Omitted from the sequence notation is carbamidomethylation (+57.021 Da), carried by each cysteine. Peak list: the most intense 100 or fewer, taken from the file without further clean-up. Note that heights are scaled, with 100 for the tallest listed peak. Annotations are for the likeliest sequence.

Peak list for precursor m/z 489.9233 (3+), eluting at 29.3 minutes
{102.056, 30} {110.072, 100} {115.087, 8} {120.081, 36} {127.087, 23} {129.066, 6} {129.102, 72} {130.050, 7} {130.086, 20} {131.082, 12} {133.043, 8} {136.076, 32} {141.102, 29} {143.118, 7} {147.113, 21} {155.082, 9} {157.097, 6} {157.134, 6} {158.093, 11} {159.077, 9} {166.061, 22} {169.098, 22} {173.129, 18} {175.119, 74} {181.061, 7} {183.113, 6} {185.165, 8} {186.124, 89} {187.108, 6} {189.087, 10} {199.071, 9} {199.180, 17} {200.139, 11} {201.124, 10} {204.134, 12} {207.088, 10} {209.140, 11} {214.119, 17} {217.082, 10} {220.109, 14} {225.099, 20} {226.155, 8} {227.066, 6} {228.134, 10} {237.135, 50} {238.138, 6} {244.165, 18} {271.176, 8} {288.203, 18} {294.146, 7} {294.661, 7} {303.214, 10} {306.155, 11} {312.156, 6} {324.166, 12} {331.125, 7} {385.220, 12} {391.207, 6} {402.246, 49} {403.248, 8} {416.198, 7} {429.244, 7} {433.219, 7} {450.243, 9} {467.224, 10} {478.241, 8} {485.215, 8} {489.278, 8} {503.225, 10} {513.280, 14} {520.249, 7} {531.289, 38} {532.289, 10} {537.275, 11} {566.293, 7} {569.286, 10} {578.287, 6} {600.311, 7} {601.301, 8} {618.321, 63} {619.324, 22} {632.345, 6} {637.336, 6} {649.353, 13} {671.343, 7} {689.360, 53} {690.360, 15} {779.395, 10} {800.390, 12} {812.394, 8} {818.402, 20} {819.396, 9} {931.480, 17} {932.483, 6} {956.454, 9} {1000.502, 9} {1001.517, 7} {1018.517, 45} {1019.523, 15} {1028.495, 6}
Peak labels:
175.119: y1+
288.203: y2+
402.246: y3+
531.289: y4+
618.321: y5+
689.360: y6+
818.402: y7+
931.480: y8+
1018.517: y9+
578.287: y10++
214.119: b2+
450.243: b4+
537.275: b5+
158.093: y1-NH3+
271.176: y2-NH3+
385.220: y3-NH3+
513.280: y4-H2O+
600.311: y5-H2O+
671.343: y6-H2O+
800.390: y7-H2O+
1000.502: y9-H2O+
569.286: y10-H2O++
433.219: b4-NH3+
520.249: b5-NH3+
632.345: b6-H2O+
186.124: a2+
131.082: internal AS-CO
159.077: internal AS
173.129: internal SL-CO
183.113: internal SL-H2O
189.087: internal SE-CO
199.071: internal SE-H2O
200.139: internal NI-CO
201.124: internal SL
207.088: internal HS-H2O
209.140: internal VH-CO
217.082: internal SE
225.099: internal HS
228.134: internal NI
237.135: internal VH
306.155: internal VHS-H2O
324.166: internal VHS
331.125: internal SEN
467.224: internal HSLE
102.056: imm E
110.072: imm H
238.138: internal VH M+1
403.248: y3+ M+1
532.289: y4+ M+1
619.324: y5+ M+1
690.360: y6+ M+1
932.483: y8+ M+1
1019.523: y9+ M+1
Interpretation: NVVHSLEASENIR
Estimated confidence: 99%
PTMs: none | Precursor mass error: +0.2 ppm | Intensity explained: 64% | Backbone bonds with an ion: 11 of 12 | Protein match: Prolyl 4-hydroxylase subunit alpha-3 (P4HA3, Q7Z4N8) | Location: 102-114 | Protein's organism: Homo sapiens | Residues the ladder does not order: N1-V2

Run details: The sample was obtained from Homo sapiens. Sample conditions: strain: normal human dermal fibroblasts; material: cells; treatment: interleukin-1beta + dexamethasone; extract: cytoplasmic proteins; method: shotgun proteomics, Q Exactive. Enzymatic digestion was performed using trypsin. Fragmentation mode: HCD.